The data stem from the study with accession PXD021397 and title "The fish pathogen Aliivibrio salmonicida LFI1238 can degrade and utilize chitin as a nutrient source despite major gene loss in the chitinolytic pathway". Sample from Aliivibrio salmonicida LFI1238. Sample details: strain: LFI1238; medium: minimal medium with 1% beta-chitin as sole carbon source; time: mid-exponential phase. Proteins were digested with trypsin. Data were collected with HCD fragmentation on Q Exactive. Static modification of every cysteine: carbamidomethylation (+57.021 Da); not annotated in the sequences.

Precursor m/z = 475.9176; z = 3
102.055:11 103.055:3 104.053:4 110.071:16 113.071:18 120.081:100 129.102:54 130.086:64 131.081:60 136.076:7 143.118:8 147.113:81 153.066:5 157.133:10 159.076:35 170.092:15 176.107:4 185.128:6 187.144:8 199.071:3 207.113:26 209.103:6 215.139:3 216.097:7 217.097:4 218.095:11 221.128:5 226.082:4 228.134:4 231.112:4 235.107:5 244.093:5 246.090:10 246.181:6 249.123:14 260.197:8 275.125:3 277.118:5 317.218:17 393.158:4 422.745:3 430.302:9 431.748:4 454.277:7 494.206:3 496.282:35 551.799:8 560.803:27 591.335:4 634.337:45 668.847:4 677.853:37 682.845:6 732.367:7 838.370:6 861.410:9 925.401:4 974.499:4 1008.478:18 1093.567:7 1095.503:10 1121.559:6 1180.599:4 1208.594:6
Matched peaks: y1 +K at 147.113, y2 +I at 260.197, y3 +G at 317.218, y4 +L at 430.302, y7 2+ +REE at 422.745, y8 2+ +F at 496.282, y9 2+ +E at 560.803, y10 2+ +F at 634.337, y11 2+ +S at 677.853, b2 +AS at 159.076, y1-H2O at 129.102, y1-NH3 at 130.086, y9-H2O 2+ at 551.799, y11-H2O 2+ at 668.847, a2 at 131.081, internal-SF-CO at 207.113, internal-SF-H2O at 217.097, internal-SF at 235.107, internal-FE-CO at 249.123, internal-FE at 277.118, imm. E at 102.055, imm. F at 120.081
Match: ASFEFREELGIK (prob. 99%)
Formula: C65H100N16O20 | Calculated monoisotopic mass: 1424.7300 Da | Precursor mass error: +0.7 ppm | Matched intensity: 70% | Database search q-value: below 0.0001 | From protein: Argininosuccinate synthase (argG, B6EMN8) | Residues: 301-312 | Species: Aliivibrio salmonicida | Observed mass: 1424.731 Da
Looks chimeric with: NMFTIALNEGTLHHAVK/4 at m/z 474.75, with b2 at 246.090, y2 at 246.181, b3 at 393.158, y4 at 454.277, b4 at 494.206, y5 at 591.335